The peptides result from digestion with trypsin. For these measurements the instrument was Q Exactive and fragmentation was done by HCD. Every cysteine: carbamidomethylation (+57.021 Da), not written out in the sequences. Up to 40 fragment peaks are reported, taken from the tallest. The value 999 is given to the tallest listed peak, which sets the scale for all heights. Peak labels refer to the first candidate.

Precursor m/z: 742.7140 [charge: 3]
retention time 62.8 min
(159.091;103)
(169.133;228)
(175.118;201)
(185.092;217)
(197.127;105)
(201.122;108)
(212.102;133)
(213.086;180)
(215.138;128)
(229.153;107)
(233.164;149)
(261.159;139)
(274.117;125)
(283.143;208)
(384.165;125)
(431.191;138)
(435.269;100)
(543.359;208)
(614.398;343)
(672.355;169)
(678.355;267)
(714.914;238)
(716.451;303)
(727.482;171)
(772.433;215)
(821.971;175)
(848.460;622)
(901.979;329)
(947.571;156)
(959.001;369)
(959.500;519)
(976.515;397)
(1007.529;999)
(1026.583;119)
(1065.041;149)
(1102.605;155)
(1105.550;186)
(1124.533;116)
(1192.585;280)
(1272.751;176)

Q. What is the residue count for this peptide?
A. Length: 20 residues.

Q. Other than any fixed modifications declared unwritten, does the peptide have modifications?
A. No.

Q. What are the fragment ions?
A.
y1+ +R 175.118
y5+ 543.359
y6+ +A 614.398
y7+ +L 727.482
y9+ +GY 947.571
y13++ 714.914
y14++ +D 772.433
y15++ +V 821.971
y16++ +C 901.979
y17++ +N 959.001
y18++ +P 1007.529
y19++ +D 1065.041
b2+ +PD 213.086
a2+ 185.092
internal-PV-CO 169.133
internal-PV 197.127
internal-PN 212.102
y17++ 13C 959.500

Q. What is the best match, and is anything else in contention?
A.
  PDPNCVDRPVEGYLAVAVVR [99%]

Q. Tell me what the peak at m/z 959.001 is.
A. Identity of m/z 959.001: y17++ - the last 17 residues (NCVDRPVEGYLAVAVVR), charge 2+.

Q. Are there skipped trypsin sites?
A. No missed sites.